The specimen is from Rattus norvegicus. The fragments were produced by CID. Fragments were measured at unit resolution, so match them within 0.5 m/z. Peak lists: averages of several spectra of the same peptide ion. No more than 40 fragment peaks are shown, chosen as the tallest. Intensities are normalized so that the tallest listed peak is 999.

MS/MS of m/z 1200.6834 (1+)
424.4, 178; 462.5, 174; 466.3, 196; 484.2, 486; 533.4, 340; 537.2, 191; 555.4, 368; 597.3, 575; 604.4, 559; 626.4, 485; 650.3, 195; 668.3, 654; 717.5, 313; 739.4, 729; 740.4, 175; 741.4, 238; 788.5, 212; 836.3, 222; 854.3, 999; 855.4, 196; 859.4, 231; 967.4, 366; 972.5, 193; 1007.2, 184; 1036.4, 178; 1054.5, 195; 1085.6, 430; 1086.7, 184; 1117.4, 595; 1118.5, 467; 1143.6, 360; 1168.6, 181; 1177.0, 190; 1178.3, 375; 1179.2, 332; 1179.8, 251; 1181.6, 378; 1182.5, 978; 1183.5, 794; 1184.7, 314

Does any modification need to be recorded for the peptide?
No.

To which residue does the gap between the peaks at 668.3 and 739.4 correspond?
The difference is 71.1, which corresponds to alanine (A), residue mass 71.0.

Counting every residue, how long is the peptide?
12 amino acid residues.

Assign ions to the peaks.
604.4	y6
717.5	y7
788.5	y8
859.4	y9
972.5	y10
1085.6	y11
484.2	b5
597.3	b6
668.3	b7
739.4	b8
854.3	b9
967.4	b10
1054.5	b11
650.3	b7-H2O
836.3	b9-H2O
1036.4	b11-H2O
740.4	b8 M+1
855.4	b9 M+1
1086.7	y11 M+1

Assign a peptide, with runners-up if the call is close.
DILAAIAADLSK
Estimated probability: 99%

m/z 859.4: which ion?
The identity of the m/z 859.4 peak is y9: the last 9 residues (AAIAADLSK), charge 1+.

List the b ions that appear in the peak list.
b5, b6, b7, b8, b9, b10 and b11.

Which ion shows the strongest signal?
m/z 854.3, ion b9, the first 9 residues (DILAAIAAD), charge 1+.